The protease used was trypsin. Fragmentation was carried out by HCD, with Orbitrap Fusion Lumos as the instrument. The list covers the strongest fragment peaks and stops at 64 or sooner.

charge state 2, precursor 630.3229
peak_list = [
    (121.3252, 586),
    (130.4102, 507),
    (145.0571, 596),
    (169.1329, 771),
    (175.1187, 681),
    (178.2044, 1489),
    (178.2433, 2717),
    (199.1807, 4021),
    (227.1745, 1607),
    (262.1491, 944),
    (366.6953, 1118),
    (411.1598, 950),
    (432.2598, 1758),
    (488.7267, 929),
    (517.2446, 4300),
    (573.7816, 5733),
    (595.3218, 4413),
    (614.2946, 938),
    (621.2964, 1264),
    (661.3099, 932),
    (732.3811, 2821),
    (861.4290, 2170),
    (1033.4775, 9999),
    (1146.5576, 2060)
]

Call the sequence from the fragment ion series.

Precursor neutral mass is 1258.631 Da (m/z 630.3229, charge state 2+).

y ions in order from the C-terminus, measured from water plus a proton (19.018):
y1 175.1187: +156.1009 = R
y2 262.1491: +87.0304 = S
y4 432.2598: +170.1107 = a gap, perhaps A + V, or G + L/I
y5 595.3218: +163.0620 = Y
y6 732.3811: +137.0593 = H
y7 861.4290: +129.0479 = E
y9 1033.4775: +172.0485 = a gap, perhaps D + G
y10 1146.5576: +113.0801 = L/I
End of the y ladder to MH+: 113.08 = L/I

From these steps alone: LL<172.0485>EHY<170.1107>SR. Leu and Ile weigh the same, so both are written L.

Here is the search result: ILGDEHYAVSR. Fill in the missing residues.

172.0485 = GD (calculated 172.048)
170.1107 = AV (calculated 170.106)
The whole peptide comes to 1258.631 Da, against 1258.631 measured.

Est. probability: 0.99
Peak labels: 1033.4775 -> y9; 573.7816 -> y10++; 595.3218 -> y5; 517.2446 -> y9++; 199.1807 -> a2; 732.3811 -> y6; 861.4290 -> y7; 1146.5576 -> y10; 432.2598 -> y4; 227.1745 -> b2; 366.6953 -> y6++; 262.1491 -> y2; 488.7267 -> y8++; 175.1187 -> y1